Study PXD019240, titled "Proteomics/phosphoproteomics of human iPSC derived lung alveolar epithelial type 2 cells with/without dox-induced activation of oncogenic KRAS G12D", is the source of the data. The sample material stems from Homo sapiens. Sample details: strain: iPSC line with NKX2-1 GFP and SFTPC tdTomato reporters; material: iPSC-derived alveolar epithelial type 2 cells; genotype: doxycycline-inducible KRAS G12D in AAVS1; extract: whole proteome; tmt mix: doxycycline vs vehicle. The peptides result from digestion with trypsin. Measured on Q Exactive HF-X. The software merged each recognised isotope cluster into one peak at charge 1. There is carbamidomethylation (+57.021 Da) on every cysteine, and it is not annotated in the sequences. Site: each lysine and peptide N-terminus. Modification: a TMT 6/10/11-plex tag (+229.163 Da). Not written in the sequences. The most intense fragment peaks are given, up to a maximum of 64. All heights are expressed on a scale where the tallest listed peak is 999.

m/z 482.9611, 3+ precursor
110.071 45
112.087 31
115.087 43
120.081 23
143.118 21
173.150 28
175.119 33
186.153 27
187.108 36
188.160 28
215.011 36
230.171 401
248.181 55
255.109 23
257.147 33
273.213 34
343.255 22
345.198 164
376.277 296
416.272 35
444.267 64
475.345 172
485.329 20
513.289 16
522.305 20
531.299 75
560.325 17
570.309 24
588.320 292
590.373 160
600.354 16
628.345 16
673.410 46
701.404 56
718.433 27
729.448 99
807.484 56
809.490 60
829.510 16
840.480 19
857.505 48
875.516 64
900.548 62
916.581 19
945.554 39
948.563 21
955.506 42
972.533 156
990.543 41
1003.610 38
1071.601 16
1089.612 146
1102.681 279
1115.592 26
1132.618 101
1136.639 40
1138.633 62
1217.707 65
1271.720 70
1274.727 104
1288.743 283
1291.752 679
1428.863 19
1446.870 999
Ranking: {"DVSGLRDVK": "99%"}
Mods: only the fixed ones
Error: +0.5 ppm
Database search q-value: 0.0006
Protein: GTP-binding protein 4 (GTPBP4, Q9BZE4)
Species: Homo sapiens
Precursor neutral mass: 1445.861 Da
Order not fixed by the main ion series: none
Assigned peaks:
376.277: y1 +K
475.345: y2 +V
590.373: y3 +D
916.581: y6 +GLR
1003.610: y7 +S
1102.681: y8 +V
345.198: b1 +D
444.267: b2 +V
531.299: b3 +S
588.320: b4 +G
701.404: b5 +L
857.505: b6 +R
972.533: b7 +D
1071.601: b8 +V
729.448: y4-NH3
513.289: b3-H2O
570.309: b4-H2O
840.480: b6-NH3
955.506: b7-NH3
416.272: a2
560.325: a4
673.410: a5
829.510: a6
1446.870: precursor
112.087: R-NH3 immonium
230.171: tag ion